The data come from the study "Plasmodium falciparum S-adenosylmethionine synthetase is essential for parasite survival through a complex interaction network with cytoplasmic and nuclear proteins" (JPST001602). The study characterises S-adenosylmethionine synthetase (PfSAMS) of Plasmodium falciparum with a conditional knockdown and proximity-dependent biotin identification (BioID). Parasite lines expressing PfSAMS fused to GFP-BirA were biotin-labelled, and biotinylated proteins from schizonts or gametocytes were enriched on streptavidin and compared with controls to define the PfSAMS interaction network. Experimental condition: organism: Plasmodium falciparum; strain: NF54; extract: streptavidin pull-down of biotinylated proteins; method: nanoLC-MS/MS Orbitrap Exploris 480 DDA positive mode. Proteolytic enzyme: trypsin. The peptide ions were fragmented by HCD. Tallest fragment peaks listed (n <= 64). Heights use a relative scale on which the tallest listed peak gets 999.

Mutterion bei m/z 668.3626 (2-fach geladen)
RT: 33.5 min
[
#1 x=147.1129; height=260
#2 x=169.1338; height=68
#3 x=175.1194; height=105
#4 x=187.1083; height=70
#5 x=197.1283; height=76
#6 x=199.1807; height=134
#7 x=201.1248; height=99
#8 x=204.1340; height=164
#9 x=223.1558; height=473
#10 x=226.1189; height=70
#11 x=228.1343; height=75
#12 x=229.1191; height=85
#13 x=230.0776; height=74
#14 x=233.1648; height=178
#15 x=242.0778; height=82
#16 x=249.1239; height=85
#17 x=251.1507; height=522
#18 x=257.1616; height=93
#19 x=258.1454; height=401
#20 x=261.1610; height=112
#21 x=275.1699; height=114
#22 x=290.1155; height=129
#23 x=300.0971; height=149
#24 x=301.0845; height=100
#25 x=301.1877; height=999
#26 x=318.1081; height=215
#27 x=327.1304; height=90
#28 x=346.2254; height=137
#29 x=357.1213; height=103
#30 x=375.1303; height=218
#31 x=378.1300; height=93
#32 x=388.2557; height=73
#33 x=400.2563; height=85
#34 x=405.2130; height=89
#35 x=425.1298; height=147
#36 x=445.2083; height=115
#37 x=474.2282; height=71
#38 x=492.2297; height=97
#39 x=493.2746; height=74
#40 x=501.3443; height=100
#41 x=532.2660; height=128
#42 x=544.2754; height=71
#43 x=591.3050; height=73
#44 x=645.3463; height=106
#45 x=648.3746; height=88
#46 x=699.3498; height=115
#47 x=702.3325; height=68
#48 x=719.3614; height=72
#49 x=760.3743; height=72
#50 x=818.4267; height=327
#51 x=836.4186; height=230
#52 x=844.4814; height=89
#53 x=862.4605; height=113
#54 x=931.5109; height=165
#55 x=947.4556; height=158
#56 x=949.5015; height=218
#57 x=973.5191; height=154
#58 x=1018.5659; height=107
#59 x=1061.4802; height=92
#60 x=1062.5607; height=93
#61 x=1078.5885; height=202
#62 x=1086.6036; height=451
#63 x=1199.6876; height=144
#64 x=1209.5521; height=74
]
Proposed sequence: SGIFIVQVTEDK 0.99
Molecular formula: C60H98N14O20; Precursor mass error: +1.8 ppm; Precursor neutral mass: 1334.711 Da
Peaks accounted for:
[
#1 x=147.1129; height=260; assignment=y1
#2 x=169.1338; height=68; assignment=?
#3 x=175.1194; height=105; assignment=?
#4 x=187.1083; height=70; assignment=?
#5 x=197.1283; height=76; assignment=?
#6 x=199.1807; height=134; assignment=?
#7 x=201.1248; height=99; assignment=?
#8 x=204.1340; height=164; assignment=?
#9 x=223.1558; height=473; assignment=?
#10 x=226.1189; height=70; assignment=?
#11 x=228.1343; height=75; assignment=?
#12 x=229.1191; height=85; assignment=?
#13 x=230.0776; height=74; assignment=?
#14 x=233.1648; height=178; assignment=?
#15 x=242.0778; height=82; assignment=?
#16 x=249.1239; height=85; assignment=?
#17 x=251.1507; height=522; assignment=?
#18 x=257.1616; height=93; assignment=?
#19 x=258.1454; height=401; assignment=b3
#20 x=261.1610; height=112; assignment=?
#21 x=275.1699; height=114; assignment=?
#22 x=290.1155; height=129; assignment=?
#23 x=300.0971; height=149; assignment=?
#24 x=301.0845; height=100; assignment=?
#25 x=301.1877; height=999; assignment=?
#26 x=318.1081; height=215; assignment=?
#27 x=327.1304; height=90; assignment=?
#28 x=346.2254; height=137; assignment=?
#29 x=357.1213; height=103; assignment=?
#30 x=375.1303; height=218; assignment=?
#31 x=378.1300; height=93; assignment=?
#32 x=388.2557; height=73; assignment=?
#33 x=400.2563; height=85; assignment=?
#34 x=405.2130; height=89; assignment=b4
#35 x=425.1298; height=147; assignment=?
#36 x=445.2083; height=115; assignment=?
#37 x=474.2282; height=71; assignment=?
#38 x=492.2297; height=97; assignment=y4
#39 x=493.2746; height=74; assignment=?
#40 x=501.3443; height=100; assignment=?
#41 x=532.2660; height=128; assignment=?
#42 x=544.2754; height=71; assignment=?
#43 x=591.3050; height=73; assignment=y5
#44 x=645.3463; height=106; assignment=?
#45 x=648.3746; height=88; assignment=?
#46 x=699.3498; height=115; assignment=?
#47 x=702.3325; height=68; assignment=y6-NH3
#48 x=719.3614; height=72; assignment=y6
#49 x=760.3743; height=72; assignment=?
#50 x=818.4267; height=327; assignment=y7
#51 x=836.4186; height=230; assignment=?
#52 x=844.4814; height=89; assignment=?
#53 x=862.4605; height=113; assignment=?
#54 x=931.5109; height=165; assignment=y8
#55 x=947.4556; height=158; assignment=?
#56 x=949.5015; height=218; assignment=?
#57 x=973.5191; height=154; assignment=?
#58 x=1018.5659; height=107; assignment=?
#59 x=1061.4802; height=92; assignment=?
#60 x=1062.5607; height=93; assignment=?
#61 x=1078.5885; height=202; assignment=y9
#62 x=1086.6036; height=451; assignment=?
#63 x=1199.6876; height=144; assignment=?
#64 x=1209.5521; height=74; assignment=?
]